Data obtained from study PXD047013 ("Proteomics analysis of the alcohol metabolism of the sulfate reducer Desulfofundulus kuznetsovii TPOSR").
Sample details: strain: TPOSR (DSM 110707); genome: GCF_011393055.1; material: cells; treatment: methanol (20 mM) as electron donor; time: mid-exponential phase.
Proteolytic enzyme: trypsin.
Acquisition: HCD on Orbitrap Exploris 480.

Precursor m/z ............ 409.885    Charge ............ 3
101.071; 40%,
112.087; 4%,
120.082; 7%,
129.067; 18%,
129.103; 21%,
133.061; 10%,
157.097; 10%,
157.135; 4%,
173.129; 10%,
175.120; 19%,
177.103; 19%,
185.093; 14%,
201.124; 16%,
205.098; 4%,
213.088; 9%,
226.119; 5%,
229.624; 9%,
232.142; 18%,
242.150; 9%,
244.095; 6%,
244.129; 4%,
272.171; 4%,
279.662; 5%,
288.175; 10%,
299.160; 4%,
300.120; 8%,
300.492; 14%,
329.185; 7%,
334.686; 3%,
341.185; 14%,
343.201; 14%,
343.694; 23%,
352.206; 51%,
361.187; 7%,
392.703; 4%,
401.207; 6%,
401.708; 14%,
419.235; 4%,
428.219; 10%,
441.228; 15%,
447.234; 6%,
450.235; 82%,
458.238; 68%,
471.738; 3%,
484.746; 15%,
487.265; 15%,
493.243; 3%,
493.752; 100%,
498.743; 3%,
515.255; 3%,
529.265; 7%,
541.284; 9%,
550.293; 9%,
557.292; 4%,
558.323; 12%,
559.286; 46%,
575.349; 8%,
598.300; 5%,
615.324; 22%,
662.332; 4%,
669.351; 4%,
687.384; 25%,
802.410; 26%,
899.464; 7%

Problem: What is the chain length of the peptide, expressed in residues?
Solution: It contains 12 residues.

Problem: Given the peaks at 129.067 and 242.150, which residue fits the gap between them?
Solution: The residue matching the gap of 113.083 is leucine or isoleucine (L/I), residue mass 113.084.

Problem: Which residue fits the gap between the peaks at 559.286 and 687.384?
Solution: Taking the difference yields 128.098, in agreement with lysine (K), residue mass 128.095.

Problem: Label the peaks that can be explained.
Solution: y1 175.120 | y2 232.142 | y3 361.187 | y4 458.238 | y4^2 229.624 | y5 559.286 | y6 687.384 | y7 802.410 | y7^2 401.708 | y8 899.464 | y8^2 450.235 | y9^2 493.752 | y10^2 550.293 | b2 129.067 | b3 242.150 | b4 329.185 | y7-H2O^2 392.703 | y8-H2O^2 441.228 | y9-H2O^2 484.746 | a2 101.071 | int SP-CO 157.097 | int IS-CO 173.129 | int SP 185.093 | int IS 201.124 | int PD 213.088 | int DK 244.129 | int SPD 300.120 | int PDK 341.185 | int SPDK 428.219 | imm. R-NH3 112.087

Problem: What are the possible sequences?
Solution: GAISPDKTPEGR
ID confidence: high, 99%

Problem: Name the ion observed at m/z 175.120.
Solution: The ion observed at m/z 175.120 is y1. It represents the last residue (R), charge 1+.